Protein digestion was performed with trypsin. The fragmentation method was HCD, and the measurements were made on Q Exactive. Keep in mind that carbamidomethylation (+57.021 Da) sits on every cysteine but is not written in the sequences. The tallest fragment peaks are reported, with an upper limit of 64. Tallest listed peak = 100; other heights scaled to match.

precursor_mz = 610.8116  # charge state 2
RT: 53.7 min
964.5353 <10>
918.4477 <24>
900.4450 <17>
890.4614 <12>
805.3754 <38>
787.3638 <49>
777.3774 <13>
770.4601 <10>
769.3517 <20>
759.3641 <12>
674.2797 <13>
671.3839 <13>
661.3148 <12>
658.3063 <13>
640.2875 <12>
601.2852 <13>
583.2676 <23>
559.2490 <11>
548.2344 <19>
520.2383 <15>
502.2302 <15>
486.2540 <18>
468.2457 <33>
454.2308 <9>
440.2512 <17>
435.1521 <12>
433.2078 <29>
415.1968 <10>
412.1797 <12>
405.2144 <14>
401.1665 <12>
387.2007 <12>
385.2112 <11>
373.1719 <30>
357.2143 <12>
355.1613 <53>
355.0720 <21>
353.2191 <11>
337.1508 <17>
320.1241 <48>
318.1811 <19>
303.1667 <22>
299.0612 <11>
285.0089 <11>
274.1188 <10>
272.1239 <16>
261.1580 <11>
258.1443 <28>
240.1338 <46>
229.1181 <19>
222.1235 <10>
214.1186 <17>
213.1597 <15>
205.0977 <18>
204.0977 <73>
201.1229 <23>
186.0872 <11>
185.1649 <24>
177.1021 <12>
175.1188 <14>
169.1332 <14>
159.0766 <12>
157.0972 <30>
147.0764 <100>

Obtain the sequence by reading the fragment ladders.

The precursor is at m/z 610.8116, its charge is 2+, and its neutral mass is 1219.609 Da.

y series, C-terminal residue first, counted from water plus a proton (19.018):
y? 147.0764: +128.0586 = a gap that fits Q, or A + G (order open)
y? 204.0977: +57.0213 = G
y? 303.1667: +99.0690 = V
Last y ion to MH+: 917.45 = a gap that this step does not resolve

Take a proton (1.007) as the start and read the b series from the N-terminus:
b2 258.1443: +257.1370 = a gap that fits E + K, or R + T (order open)
b3 373.1719: +115.0276 = D
b4 486.2540: +113.0821 = L/I
b5 601.2852: +115.0312 = D
b6 658.3063: +57.0211 = G
b7 805.3754: +147.0691 = F
b8 918.4477: +113.0723 = L/I

Sequence with mass gaps: <257.1370>DLDGFLVG<128.0586>. Mass does not tell L from I, so L stands for either.

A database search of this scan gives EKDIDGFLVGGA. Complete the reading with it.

257.1370 Da is EK, whose residues add up to 257.138.
128.0586 Da is GA, whose residues add up to 128.059.
Calculated mass 1219.608 Da; observed 1219.609 Da.

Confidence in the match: 0.99
Ion assignments: y2 at 147.08; y3 at 204.10; b3-H2O at 355.16; b7-H2O at 787.36; int(DGF) at 320.12; b2-H2O at 240.13; b7 at 805.38; b4-H2O at 468.25; int(VG) at 157.10; b3 at 373.17; int(IDGF) at 433.21; b2 at 258.14; b8 at 918.45; int(LV-CO) at 185.16; int(DI-CO) at 201.12; b5-H2O at 583.27; y4 at 303.17; int(DI) at 229.12; int(GFL) at 318.18; int(GF) at 205.10; b4 at 486.25; b8-H2O at 900.45; int(VGG) at 214.12; int(LV) at 213.16; b5 at 601.29; b6 at 658.31; a7 at 777.38; int(GF-CO) at 177.10; int(DIDG) at 401.17; int(KDI) at 357.21; a8 at 890.46; b6-H2O at 640.29; y3-H2O at 186.09; int(FL) at 261.16